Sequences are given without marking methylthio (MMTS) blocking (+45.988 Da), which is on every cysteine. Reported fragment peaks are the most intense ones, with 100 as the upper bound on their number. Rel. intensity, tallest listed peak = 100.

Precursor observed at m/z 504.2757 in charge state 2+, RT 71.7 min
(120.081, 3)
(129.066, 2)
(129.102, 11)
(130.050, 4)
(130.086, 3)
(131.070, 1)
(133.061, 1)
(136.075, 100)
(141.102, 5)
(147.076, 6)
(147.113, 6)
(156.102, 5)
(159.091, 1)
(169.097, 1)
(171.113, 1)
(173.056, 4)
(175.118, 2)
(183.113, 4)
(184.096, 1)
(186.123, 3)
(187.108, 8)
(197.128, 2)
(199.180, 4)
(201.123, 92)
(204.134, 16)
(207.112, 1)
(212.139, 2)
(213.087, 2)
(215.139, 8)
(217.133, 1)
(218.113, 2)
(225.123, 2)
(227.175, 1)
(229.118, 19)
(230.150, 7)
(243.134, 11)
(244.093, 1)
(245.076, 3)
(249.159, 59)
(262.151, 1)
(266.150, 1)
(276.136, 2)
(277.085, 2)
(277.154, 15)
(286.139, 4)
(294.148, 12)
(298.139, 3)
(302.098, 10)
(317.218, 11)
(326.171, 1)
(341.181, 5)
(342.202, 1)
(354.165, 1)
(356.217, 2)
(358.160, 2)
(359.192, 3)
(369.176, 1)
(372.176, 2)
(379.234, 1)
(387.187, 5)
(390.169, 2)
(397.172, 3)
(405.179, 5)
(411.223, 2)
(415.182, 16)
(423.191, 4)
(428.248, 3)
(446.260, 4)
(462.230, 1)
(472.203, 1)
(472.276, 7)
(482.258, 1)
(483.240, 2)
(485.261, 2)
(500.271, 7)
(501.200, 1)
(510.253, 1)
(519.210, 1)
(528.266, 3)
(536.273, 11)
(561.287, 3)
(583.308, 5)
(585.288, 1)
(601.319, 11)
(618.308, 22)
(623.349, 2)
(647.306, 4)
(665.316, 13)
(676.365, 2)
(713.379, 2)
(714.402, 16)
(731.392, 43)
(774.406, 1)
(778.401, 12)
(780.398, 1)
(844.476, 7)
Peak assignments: 129.102 y1-H2O, 130.086 y1-NH3, 136.075 Imm-Y, 147.113 y1, 171.113 LG internal, 173.056 GD internal, 186.123 y2-H2O, 187.108 y2-NH3, 199.180 LL-CO internal, 204.134 y2, 215.139 EI-CO internal, 225.123 EI-H2O internal, 227.175 LL internal, 243.134 EI internal, 245.076 DE internal, 249.159 a2, 277.154 b2, 286.139 LGD internal, 302.098 GDE internal, 317.218 y3, 358.160 DEI internal, 415.182 LGDE internal, 428.248 y4-H2O, 446.260 y4, 561.287 y5, 618.308 y6, 713.379 y7-H2O, 731.392 y7, 844.476 y8
Peptide: YLLGDEIGK (fairly confident, 90%)
Mods: none
Calculated monoisotopic mass: 1006.5335 Da
Share of listed intensity explained: 53%
Cleavages seen: 8 of 8
Measured neutral mass: 1006.537 Da

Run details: Taxon: Marchantia polymorpha. Proteins were subjected to digestion with trypsin. Acquired on Orbitrap Exploris 480 with HCD.